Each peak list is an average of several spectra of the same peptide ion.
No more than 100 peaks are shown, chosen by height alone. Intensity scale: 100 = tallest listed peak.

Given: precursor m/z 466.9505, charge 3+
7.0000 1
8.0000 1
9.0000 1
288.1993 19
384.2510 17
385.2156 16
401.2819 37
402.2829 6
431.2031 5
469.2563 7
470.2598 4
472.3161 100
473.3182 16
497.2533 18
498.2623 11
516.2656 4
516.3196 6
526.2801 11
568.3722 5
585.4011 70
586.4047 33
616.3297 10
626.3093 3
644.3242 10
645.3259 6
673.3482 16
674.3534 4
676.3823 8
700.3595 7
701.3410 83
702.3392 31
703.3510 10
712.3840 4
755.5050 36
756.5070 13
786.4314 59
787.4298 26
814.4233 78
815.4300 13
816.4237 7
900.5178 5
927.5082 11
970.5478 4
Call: GRPWFGLLALLR [99%]
Elemental formula: C68H107N19O13
Residues the ladder does not order: G1-W4, L11-R12
Fragment annotation: y2 (288.1993) | y3-NH3 (384.2510) | y3 (401.2819) | y3 isotope (402.2829) | internal PWF (431.2031) | a4 (469.2563) | a4 isotope (470.2598) | y4 (472.3161) | y4 isotope (473.3182) | b4 (497.2533) | b4 isotope (498.2623) | y5-NH3 (568.3722) | y5 (585.4011) | y5 isotope (586.4047) | a5 (616.3297) | b5-H2O (626.3093) | b5 (644.3242) | b5 isotope (645.3259) | a6 (673.3482) | a6 isotope (674.3534) | b6 (701.3410) | b6 isotope (702.3392) | b6 2nd isotope (703.3510) | y7 (755.5050) | y7 isotope (756.5070) | a7 (786.4314) | a7 isotope (787.4298) | b7 (814.4233) | b7 isotope (815.4300) | b7 2nd isotope (816.4237) | b8 (927.5082)

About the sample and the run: Sample source (organism): Zea mays. The peptide ions were fragmented by CID.